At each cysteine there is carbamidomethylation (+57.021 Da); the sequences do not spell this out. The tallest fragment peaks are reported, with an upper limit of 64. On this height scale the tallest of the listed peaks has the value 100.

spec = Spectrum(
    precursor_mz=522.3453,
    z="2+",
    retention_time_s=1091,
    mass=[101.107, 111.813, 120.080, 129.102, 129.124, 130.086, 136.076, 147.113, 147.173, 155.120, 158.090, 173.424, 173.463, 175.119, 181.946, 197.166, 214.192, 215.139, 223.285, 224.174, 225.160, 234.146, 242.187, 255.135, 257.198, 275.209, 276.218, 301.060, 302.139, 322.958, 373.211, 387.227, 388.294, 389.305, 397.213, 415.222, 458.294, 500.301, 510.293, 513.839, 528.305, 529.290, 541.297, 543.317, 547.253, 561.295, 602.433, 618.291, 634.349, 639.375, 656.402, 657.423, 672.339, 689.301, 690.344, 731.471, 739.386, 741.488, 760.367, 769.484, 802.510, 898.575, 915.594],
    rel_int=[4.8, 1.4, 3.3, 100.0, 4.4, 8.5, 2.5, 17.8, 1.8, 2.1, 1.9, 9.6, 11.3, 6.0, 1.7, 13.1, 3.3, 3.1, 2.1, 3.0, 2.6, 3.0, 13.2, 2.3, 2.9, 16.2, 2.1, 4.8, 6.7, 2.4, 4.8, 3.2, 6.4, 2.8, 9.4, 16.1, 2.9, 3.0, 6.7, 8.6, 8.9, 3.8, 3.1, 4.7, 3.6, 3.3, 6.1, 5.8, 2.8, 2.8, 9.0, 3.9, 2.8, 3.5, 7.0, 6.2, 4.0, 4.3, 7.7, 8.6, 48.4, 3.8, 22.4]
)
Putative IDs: {"KIAETIIKK": 0.50, "KLAETIIKK": 0.50}
Neutral mass: 1042.676 Da
Annotation under the best match:
101.11	a(1)
129.10	y(1)-H2O
130.09	y(1)-NH3
147.11	y(1)
214.19	a(2)
215.14	internal-TI
224.17	b(2)-H2O
225.16	b(2)-NH3
242.19	b(2)
257.20	y(2)-H2O
275.21	y(2)
388.29	y(3)
415.22	internal-IAET
458.29	y(8)++
513.84	parent-NH3++
543.32	b(5)
602.43	y(5)
639.38	b(6)-NH3
656.40	b(6)
731.47	y(6)
741.49	a(7)
769.48	b(7)
802.51	y(7)
898.58	y(8)-NH3
915.59	y(8)

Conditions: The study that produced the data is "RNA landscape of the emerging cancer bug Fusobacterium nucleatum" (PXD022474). Organism(s): Fusobacterium nucleatum subsp. nucleatum ATCC 23726. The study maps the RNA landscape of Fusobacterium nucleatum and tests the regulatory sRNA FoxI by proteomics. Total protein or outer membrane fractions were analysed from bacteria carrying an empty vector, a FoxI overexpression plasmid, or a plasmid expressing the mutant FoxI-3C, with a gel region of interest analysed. Conditions of this sample: strain: ATCC 23726. The peptides result from digestion with trypsin. The spectra come from Orbitrap Fusion, and fragmentation was by HCD.